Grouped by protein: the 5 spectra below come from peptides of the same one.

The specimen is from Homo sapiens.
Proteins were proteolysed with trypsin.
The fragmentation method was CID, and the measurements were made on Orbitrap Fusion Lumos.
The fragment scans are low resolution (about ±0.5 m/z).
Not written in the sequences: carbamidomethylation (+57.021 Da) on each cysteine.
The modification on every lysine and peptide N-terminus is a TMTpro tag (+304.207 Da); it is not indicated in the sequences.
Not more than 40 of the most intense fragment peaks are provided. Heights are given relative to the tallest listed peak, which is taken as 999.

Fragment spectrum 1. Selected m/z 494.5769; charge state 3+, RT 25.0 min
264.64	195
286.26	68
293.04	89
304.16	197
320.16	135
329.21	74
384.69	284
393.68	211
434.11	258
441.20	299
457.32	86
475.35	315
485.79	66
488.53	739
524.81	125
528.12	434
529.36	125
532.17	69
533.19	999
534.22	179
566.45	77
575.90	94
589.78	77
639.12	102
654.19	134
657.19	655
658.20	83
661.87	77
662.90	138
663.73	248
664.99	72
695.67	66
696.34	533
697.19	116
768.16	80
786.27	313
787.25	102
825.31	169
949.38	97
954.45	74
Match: EVYEESHER 99%
What each peak is:
- b2, 533.19
- precursor-H2O^3, 488.53
- y5, 657.19
- b3, 696.34
- y4, 528.12
- y7^2, 475.35
- y6, 786.27
- y3, 441.20
- y6-H2O^2, 384.69
- b1, 434.11
- y6^2, 393.68
- y2, 304.16
- y4^2, 264.64
- b2 isotope, 534.22
- b4, 825.31
- y5-H2O^2, 320.16
- b8^2, 654.19
- y8^2, 524.81
- b3 isotope, 697.19
- y6 isotope, 787.25
- y7, 949.38
- y5 isotope, 658.20
- b7^2, 589.78
- y5^2, 329.21
- b5, 954.45
- y2-H2O, 286.26

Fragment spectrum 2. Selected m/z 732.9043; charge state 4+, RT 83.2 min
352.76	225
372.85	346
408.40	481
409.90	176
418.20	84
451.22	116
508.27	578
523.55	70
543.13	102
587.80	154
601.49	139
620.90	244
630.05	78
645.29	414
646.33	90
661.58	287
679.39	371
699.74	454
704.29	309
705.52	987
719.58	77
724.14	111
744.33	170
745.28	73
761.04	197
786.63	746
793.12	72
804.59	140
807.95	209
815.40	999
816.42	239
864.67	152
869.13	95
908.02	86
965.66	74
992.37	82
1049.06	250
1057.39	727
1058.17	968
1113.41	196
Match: IINVAPSDSGVYSFEVQNPVGK 99%
What each peak is:
- b5, 815.40
- y11^2, 786.63
- y17^2, 1057.39
- y2, 508.27
- b5^2, 408.40
- b3, 645.29
- b11^2, 679.39
- y4, 704.29
- b5 isotope, 816.42
- y4^2, 352.76
- b12^2, 761.04
- b18^2, 1113.41
- y5^2, 409.90
- b4, 744.33
- y8^2, 587.80
- y13^2, 864.67
- b13^2, 804.59
- y1, 451.22
- b14-H2O^2, 869.13
- b3 isotope, 646.33
- y14^2, 908.02
- b1, 418.20
- b16^2, 992.37
- y15^2, 965.66
- b4 isotope, 745.28
- y7^2, 523.55

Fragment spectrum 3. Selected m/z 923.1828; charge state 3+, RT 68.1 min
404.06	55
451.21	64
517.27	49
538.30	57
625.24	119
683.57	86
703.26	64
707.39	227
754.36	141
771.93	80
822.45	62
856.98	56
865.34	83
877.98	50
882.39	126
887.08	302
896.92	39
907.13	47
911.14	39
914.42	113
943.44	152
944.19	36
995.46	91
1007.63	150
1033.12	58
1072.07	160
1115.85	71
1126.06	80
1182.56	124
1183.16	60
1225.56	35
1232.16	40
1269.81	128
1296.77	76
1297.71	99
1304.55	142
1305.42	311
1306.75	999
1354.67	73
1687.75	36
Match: VLWYKDETEIQESSK 99%
What each peak is:
- b9^2, 887.08
- b6^2, 707.39
- b12^2, 1072.07
- b10^2, 943.44
- b11^2, 1007.63
- y4, 754.36
- y5, 882.39
- y14^2, 1182.56
- y3, 625.24
- y6, 995.46
- y5-NH3, 865.34
- b7^2, 771.93
- y13^2, 1126.06
- y9, 1354.67
- y1, 451.21
- b3, 703.26
- b8^2, 822.45
- y12^2, 1033.12
- y2, 538.30
- b1, 404.06
- b9-H2O^2, 877.98
- b2, 517.27
- y8, 1225.56

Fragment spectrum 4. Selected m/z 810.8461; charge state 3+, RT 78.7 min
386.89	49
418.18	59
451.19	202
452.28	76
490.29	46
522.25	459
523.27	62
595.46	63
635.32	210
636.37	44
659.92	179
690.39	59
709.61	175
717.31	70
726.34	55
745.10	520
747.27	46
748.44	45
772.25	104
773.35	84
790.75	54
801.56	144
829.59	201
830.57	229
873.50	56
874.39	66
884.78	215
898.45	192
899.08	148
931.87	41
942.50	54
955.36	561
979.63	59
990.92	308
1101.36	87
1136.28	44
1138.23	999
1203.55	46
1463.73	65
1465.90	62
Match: KIEPLEVALGHLAK 99%
What each peak is:
- b12^2, 955.36
- b8^2, 745.10
- y2, 522.25
- b13^2, 990.92
- y3, 635.32
- y1, 451.19
- y5 or b10^2, 829.59
- b11^2, 898.45
- b6^2, 659.92
- b7^2, 709.61
- b9^2, 801.56
- y4, 772.25
- y1 isotope, 452.28
- y11-H2O^2, 717.31
- b5^2, 595.46
- y2 isotope, 523.27
- b3, 979.63
- y11^2, 726.34
- y12^2, 790.75
- y6, 942.50
- y4^2, 386.89
- b3^2, 490.29
- y3 isotope, 636.37

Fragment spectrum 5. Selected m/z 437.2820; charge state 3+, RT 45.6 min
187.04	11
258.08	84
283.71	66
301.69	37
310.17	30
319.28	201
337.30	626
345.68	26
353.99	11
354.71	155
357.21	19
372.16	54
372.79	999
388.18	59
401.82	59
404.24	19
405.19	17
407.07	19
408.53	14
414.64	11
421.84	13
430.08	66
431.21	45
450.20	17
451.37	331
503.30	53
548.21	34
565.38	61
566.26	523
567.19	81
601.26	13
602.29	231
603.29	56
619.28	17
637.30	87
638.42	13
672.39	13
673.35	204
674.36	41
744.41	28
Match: VVVAADK 99%
What each peak is:
- b5^2, 372.79
- b4^2, 337.30
- y2, 566.26
- y1, 451.37
- b3, 602.29
- b4, 673.35
- y3^2, 319.28
- y4^2, 354.71
- y3, 637.30
- y2 isotope, 567.19
- y2^2, 283.71
- b3 isotope, 603.29
- b2, 503.30
- b4 isotope, 674.36
- y2-H2O, 548.21
- b5, 744.41
- y4-H2O^2, 345.68
- y3 isotope, 638.42

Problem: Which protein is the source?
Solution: Titin (TTN, Q8WZ42).